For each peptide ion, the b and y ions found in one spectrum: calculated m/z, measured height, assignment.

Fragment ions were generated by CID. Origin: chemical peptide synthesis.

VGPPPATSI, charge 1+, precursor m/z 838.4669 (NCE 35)
254.150 1 b3
320.182 1 y3
351.203 1 b4
391.219 1 y4
448.255 1 b5
488.271 2 y5
519.293 4 b6
585.324 11 y6
620.340 4 b7
682.377 100 y7
707.372 4 b8
739.398 3 y8

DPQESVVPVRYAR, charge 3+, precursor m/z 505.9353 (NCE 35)
175.119 1 y1
205.113 1 y3++
213.087 5 b2
246.156 1 y2
283.164 1 y4++
332.698 1 y5++
341.146 6 b3
381.224 36 y6++
409.219 2 y3
430.759 22 y7++
470.188 17 b4
480.293 30 y8++
523.809 58 y9++
554.293 1 b10++
557.220 4 b5
588.330 100 y10++
652.359 52 y11++
656.289 2 b6
664.389 1 y5
671.344 1 b12++
755.357 3 b7
761.442 1 y6
951.478 1 b9

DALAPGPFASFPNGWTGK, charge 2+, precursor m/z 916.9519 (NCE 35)
300.155 3 b3
305.182 1 y3
371.193 4 b4
468.245 1 b5
491.261 1 y4
497.243 1 y9++
525.267 1 b6
548.283 1 y5
606.296 1 y11++
622.320 1 b7
654.822 2 y12++
662.326 1 y6
683.333 1 y13++
731.859 100 y14++
759.378 9 y7
767.378 22 y15++
769.388 2 b8
823.920 3 y16++
840.425 2 b9
859.438 1 y17++
906.447 2 y8
927.457 1 b10
993.479 4 y9
1064.516 3 y10
1074.526 6 b11
1171.578 1 b12
1211.584 1 y11
1285.621 1 b13
1308.637 4 y12
1342.643 1 b14
1365.659 2 y13
1462.711 33 y14
1528.722 2 b15
1533.749 1 y15
1629.770 1 b16
1646.833 1 y16
1686.791 1 b17

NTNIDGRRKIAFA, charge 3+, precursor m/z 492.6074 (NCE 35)
216.098 7 b2
237.123 4 y2
275.173 1 y5++
308.160 1 y3
330.141 1 b3
353.224 1 y6++
386.191 3 b7++
421.245 3 y4
431.275 3 y7++
443.225 12 b4
459.785 54 y8++
517.299 10 y9++
528.289 1 b9++
549.340 1 y5
558.252 7 b5
573.841 17 y10++
584.831 2 b10++
615.273 1 b6
620.349 15 b11++
630.862 100 y11++
681.386 32 y12++
693.884 29 b12++
705.441 1 y6
771.374 1 b7
861.542 1 y7
927.476 1 b8

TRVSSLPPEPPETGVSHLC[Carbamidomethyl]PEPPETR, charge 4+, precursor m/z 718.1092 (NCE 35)
222.632 1 b4++
258.156 1 b2
266.148 1 b5++
276.167 2 y2
300.161 1 y5++
322.690 1 b6++
357.224 5 b3
371.216 5 b7++
405.209 1 y3
412.533 1 y10+++
413.209 2 y7++
419.743 2 b8++
444.257 3 b4
474.566 1 y12+++
484.264 16 b9++
493.224 2 y8++
493.573 2 y13+++
502.262 1 y4
527.256 2 y14+++
531.289 2 b5
532.790 6 b10++
549.766 2 y9++
570.270 2 y15+++
581.317 2 b11++
591.304 2 b17+++
599.315 5 y5
618.296 4 y10++
644.373 48 b6
661.812 4 y11++
677.986 6 y18+++
682.342 10 b19+++
696.362 13 b13++
711.346 1 y12++
724.873 1 b14++
728.357 3 y6
739.856 6 y13++
741.425 5 b7
742.688 100 y20+++
757.707 2 b21+++
774.407 2 b15++
780.383 2 y21+++
790.058 1 b22+++
790.380 4 y14++
809.393 4 y22+++
817.923 2 b16++
822.409 3 b23+++
825.410 3 y7
838.404 1 y23+++
838.478 1 b8
854.902 5 y15++
865.423 3 b24+++
871.427 6 y24+++
886.452 1 b17++
903.428 18 y16++
923.461 2 y25+++
942.994 1 b18++
951.954 48 y17++
967.521 49 b9
985.441 2 y8
1016.476 3 y18++
1023.010 1 b19++
1065.002 20 y19++
1071.536 1 b20++
1098.525 1 y9
1113.528 2 y20++
1161.626 1 b11
1184.584 1 b22++
1213.586 1 y22++
1233.110 1 b23++
1235.584 1 y10
1290.669 1 b12
1306.637 1 y24++

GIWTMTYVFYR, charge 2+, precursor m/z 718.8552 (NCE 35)
338.182 37 y2
357.192 9 b3
374.195 1 y5++
458.240 18 b4
485.251 71 y3
490.239 1 y7++
584.319 45 y4
589.280 20 b5
633.802 98 y9++
690.328 26 b6
690.344 26 y10++
747.382 46 y5
848.430 100 y6
853.391 18 b7
952.460 40 b8
979.471 40 y7
1080.518 35 y8
1099.528 36 b9
1262.591 11 b10
1266.598 10 y9

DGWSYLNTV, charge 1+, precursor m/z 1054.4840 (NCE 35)
359.135 1 b3
446.167 4 b4
446.261 4 y4
609.230 22 b5
609.324 22 y5
696.356 4 y6
722.314 54 b6
836.357 24 b7
882.436 5 y7
937.405 100 b8

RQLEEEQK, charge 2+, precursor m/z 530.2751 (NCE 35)
267.132 1 y4++
275.171 12 y2
285.167 3 b2
328.672 2 b5++
388.195 3 y6++
393.193 5 b6++
398.251 9 b3
452.225 33 y7++
527.294 1 b4
533.257 1 y4
656.336 41 b5
662.299 1 y5
775.383 3 y6
785.379 100 b6
903.442 4 y7
913.437 45 b7

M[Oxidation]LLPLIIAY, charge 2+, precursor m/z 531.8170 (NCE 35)
182.081 49 y1
253.118 69 y2
261.127 9 b2
366.202 52 y3
374.211 14 b3
471.264 10 b4
479.286 11 y4
584.348 6 b5
592.370 2 y5
689.423 21 y6
697.432 98 b6
802.507 3 y7
810.516 82 b7
881.553 100 b8
915.591 1 y8

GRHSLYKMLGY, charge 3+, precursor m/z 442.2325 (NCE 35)
176.098 4 b3++
182.081 55 y1
214.130 9 b2
219.614 16 b4++
239.103 38 y2
276.156 39 b5++
306.165 1 y5++
351.189 37 b3
352.187 9 y3
357.688 20 b6++
387.696 17 y6++
438.221 1 b4
444.238 1 y7++
483.227 5 y4
487.255 23 b8++
487.754 23 y8++
543.797 50 b9++
551.305 26 b5
556.284 2 y9++
572.308 100 b10++
611.322 29 y5
634.334 1 y10++
714.368 19 b6
774.385 85 y6
842.463 1 b7
887.470 5 y7
973.504 1 b8
974.502 2 y8

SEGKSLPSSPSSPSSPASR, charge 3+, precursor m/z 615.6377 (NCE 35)
175.119 1 y1
215.624 1 y4++
217.082 2 b2
245.119 1 b5++
259.140 1 y5++
262.151 1 y2
274.103 1 b3
333.188 1 y3
350.187 1 b7++
351.182 22 y7++
393.703 1 b8++
394.698 9 y8++
402.198 1 b4
430.241 10 y4
437.219 4 b9++
438.215 2 y9++
485.746 3 b10++
486.741 100 y10++
489.230 2 b5
517.273 7 y5
529.262 10 b11++
530.257 11 y11++
572.778 32 b12++
602.314 25 b6
621.304 1 b13++
622.299 4 y13++
678.841 2 y14++
699.367 5 b7
701.358 74 y7
708.336 5 b15++
722.357 2 y15++
786.399 8 b8
786.405 8 y16++
788.390 12 y8
792.381 1 b17++
814.916 13 y17++
835.897 1 b18++
873.431 54 b9
875.422 9 y9
879.437 1 y18++
970.484 1 b10
972.474 11 y10
1057.516 3 b11
1059.506 1 y11
1144.548 9 b12
1146.539 1 y12
1415.665 1 b15

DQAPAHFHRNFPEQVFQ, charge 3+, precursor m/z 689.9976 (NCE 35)
244.093 4 b2
294.145 9 y2
315.130 2 b3
384.177 1 b7++
393.213 1 y3
412.183 1 b4
483.220 1 b5
521.272 1 y4
530.757 1 b9++
587.779 1 b10++
620.279 1 b6
650.314 1 y5
651.323 4 y10++
661.313 9 b11++
709.839 1 b12++
747.367 3 y6
767.347 1 b7
774.361 4 b13++
793.387 2 y12++
828.905 1 y13++
838.390 22 b14++
887.924 53 b15++
894.436 1 y7
904.406 7 b8
912.950 32 y15++
961.458 100 b16++
976.979 1 y16++
1008.479 1 y8
1060.507 1 b9
1164.580 1 y9
1174.550 1 b10
1301.639 1 y10
1321.619 1 b11
1418.671 1 b12
1448.707 1 y11
1547.714 1 b13